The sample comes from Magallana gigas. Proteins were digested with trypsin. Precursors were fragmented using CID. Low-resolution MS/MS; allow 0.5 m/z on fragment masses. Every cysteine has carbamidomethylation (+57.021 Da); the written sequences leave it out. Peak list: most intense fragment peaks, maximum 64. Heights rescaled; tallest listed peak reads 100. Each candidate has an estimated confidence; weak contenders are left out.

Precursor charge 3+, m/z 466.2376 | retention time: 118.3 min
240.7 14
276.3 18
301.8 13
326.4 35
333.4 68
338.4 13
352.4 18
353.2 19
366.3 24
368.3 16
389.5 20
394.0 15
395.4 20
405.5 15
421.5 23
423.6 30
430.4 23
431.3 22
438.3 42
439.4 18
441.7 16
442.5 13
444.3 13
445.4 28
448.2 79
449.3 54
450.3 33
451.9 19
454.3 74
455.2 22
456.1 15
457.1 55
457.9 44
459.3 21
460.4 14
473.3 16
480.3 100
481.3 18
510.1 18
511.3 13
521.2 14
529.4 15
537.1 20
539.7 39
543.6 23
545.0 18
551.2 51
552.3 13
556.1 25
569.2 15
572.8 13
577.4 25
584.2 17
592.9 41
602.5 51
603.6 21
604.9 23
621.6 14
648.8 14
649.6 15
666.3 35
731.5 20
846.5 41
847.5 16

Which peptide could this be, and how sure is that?
  VLIFEEDAFDAK | 0.99

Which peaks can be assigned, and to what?
b3: 326.4
y3: 333.4
b6²⁺: 366.3
b7²⁺: 423.6
b8²⁺: 459.3
b4: 473.3
y4: 480.3
y4 13C: 481.3
y5: 551.2
y5 13C: 552.3
y10²⁺: 592.9
b5: 602.5
b5 13C: 603.6
y11²⁺: 649.6
y6: 666.3
b6: 731.5
b7: 846.5
b7 13C: 847.5

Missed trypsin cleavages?
Zero missed sites.

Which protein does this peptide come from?
Sushi, von Willebrand factor type A, EGF and pentraxin domain-containing protein 1 (A0A8W8JQB4), residues 2739 to 2750 (not unique: other genes encoding it, 1).